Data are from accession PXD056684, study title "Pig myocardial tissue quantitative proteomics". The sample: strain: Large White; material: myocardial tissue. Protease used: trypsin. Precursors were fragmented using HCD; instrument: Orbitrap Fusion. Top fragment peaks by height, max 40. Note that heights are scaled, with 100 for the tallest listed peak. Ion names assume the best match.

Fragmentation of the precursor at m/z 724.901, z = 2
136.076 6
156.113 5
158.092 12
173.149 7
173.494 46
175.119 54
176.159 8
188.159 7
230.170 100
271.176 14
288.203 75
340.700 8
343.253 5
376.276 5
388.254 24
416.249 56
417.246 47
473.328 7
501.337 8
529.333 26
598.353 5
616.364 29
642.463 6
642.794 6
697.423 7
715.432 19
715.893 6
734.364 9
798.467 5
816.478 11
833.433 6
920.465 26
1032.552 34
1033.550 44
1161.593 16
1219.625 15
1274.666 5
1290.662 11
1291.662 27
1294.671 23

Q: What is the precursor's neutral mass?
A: By the relation M = (m/z − 1.00728) × 2, M is 1447.787 Da.

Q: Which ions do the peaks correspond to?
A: 158.092: y(1)-NH3; 175.119: y(1); 230.170: tag ion; 271.176: y(2)-NH3; 288.203: y(2); 388.254: a(1); 416.249: b(1); 417.246: y(3); 501.337: a(2); 529.333: b(2); 598.353: b(3)-H2O; 616.364: b(3); 697.423: b(4)-H2O; 715.432: b(4); 715.893: p-H2O 2+; 734.364: y(6); 798.467: b(5)-H2O; 816.478: b(5); 833.433: y(7); 920.465: y(8); 1032.552: b(7); 1033.550: y(9); 1161.593: b(8)

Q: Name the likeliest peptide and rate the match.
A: [+229.1629]-WISVTTDEIR
Match probability: 99%

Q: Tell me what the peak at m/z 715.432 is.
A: Peak m/z 715.432 -> b(4): the first 4 residues (WISV), charge 1+.